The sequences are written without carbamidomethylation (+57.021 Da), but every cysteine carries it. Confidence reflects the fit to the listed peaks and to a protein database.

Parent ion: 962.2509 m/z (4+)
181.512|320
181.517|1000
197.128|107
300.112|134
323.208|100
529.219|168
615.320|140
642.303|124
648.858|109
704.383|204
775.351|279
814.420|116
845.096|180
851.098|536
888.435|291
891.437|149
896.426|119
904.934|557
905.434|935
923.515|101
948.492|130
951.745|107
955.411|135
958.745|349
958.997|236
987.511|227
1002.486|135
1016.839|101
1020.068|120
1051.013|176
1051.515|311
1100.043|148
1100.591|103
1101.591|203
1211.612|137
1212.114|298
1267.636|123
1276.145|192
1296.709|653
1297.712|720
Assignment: CRPDIIVPEEDRQAEPPPPPKQPVLVLCGPSAAGR 0.90
Formula: C167H273N49O51S2; Calculated monoisotopic mass: 3844.9716 Da; Mass error: +0.7 ppm; Bonds covered: 10 of 34; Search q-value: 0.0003; From protein: adenylate kinase (CHLRE_12g519950v5, A0A2K3D425); Organism: Chlamydomonas reinhardtii
Matched peaks: 300.112 -> b2-NH3, 323.208 -> PPK internal, 529.219 -> b4, 615.320 -> y7, 642.303 -> b5, 648.858 -> y13++, 775.351 -> y8, 888.435 -> y9, 896.426 -> b15-NH3++, 904.934 -> b15++, 905.434 -> b15++ iso1, 987.511 -> y10, 1100.591 -> y11, 1211.612 -> b21++, 1212.114 -> b21++ iso1, 1296.709 -> y13, 1297.712 -> y13 iso1

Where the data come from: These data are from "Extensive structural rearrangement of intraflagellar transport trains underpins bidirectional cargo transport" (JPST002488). Species of origin: Chlamydomonas reinhardtii. The sample: strain: CC-4422 (dhc1b-3, mt+); genotype: dhc1b-3 temperature-sensitive dynein-2 heavy chain mutant; material: cilia; treatment: 34 °C for 10 hours, in situ DSSO cross-linking; medium: Tris-acetate-phosphate (TAP); extract: DSSO cross-linked peptides, size exclusion chromatography fraction; fraction: SEC B2. Proteolysis was carried out with trypsin. Measured on Orbitrap Eclipse.